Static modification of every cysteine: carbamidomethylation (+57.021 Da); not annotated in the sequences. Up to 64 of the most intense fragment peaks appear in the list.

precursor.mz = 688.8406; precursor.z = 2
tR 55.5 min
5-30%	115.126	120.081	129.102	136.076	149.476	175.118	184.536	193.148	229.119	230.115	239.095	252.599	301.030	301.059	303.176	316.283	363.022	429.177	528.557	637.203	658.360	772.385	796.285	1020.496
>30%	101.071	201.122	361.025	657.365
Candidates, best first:
* DIQTFDPTGVGAR, high
Mods: none
Theoretical neutral mass: 1375.6732 Da
Precursor error: -4.8 ppm
Intensity explained: 56%
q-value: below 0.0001
Source protein: RNA polymerase, sigma-54 (Sigma N) factor (rpoN, A0A0K2G9L8)
Fragment assignments: 175.12 -> y1, 303.18 -> y3, 657.37 -> y7, 772.39 -> y8, 1020.50 -> y10, 229.12 -> b2, 201.12 -> a2, 230.12 -> int QT, 101.07 -> Q immonium, 120.08 -> F immonium

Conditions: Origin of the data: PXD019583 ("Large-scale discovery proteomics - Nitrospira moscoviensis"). Species: Nitrospira moscoviensis. The sample: run type: fraction series; strain: M-1; genome: NZ_CP011801.1; material: cells; medium: NOB mineral salts medium with nitrite; setting: membrane bioreactor, steady state; extract: soluble protein fraction, high pH reversed-phase fractionated; fraction: high pH fraction 8. Digest: trypsin. Data were collected on Q Exactive.